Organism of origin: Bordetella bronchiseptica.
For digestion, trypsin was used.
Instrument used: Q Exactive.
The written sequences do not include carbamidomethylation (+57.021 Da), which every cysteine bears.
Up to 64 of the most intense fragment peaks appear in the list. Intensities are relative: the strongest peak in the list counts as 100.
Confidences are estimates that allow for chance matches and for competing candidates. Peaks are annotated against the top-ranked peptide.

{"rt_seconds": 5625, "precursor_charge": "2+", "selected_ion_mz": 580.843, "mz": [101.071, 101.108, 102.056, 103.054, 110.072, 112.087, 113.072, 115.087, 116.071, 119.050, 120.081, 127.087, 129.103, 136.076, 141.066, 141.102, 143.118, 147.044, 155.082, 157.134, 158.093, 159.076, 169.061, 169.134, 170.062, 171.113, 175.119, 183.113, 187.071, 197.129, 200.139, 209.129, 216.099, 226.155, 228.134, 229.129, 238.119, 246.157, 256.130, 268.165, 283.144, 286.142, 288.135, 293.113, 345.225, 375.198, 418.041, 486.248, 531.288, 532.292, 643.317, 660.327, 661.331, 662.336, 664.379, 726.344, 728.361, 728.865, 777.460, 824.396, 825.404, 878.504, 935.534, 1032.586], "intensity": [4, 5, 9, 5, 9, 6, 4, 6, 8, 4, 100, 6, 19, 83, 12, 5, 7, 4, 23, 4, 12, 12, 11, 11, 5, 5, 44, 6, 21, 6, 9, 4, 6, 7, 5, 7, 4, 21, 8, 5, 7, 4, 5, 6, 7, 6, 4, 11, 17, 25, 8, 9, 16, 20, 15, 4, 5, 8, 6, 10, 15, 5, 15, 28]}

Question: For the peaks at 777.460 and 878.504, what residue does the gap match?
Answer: Gap of 101.044 observed, consistent with residue mass 101.048 for threonine (T).

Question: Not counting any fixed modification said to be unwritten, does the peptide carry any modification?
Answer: Negative.

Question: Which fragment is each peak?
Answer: 101.108 (a1), 112.087 (immonium R-NH3), 120.081 (immonium F), 158.093 (y1-NH3), 175.119 (y1), 209.129 (b2-NH3), 226.155 (b2), 238.119 (PGT-H2O internal), 256.130 (PGT internal), 664.379 (y6), 777.460 (y7), 878.504 (y8), 935.534 (y9), 1032.586 (y10)

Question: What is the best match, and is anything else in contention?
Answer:
1. KPGTIGFSVVR (confidence 99%)

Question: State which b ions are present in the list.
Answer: b2.

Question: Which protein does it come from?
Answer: 4-hydroxy-tetrahydrodipicolinate reductase (dapB, Q7WGH5), residues 201 to 211.

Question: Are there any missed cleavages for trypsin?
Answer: Missed cleavages: none.

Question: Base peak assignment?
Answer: m/z 120.081, ion immonium F, the immonium ion of phenylalanine.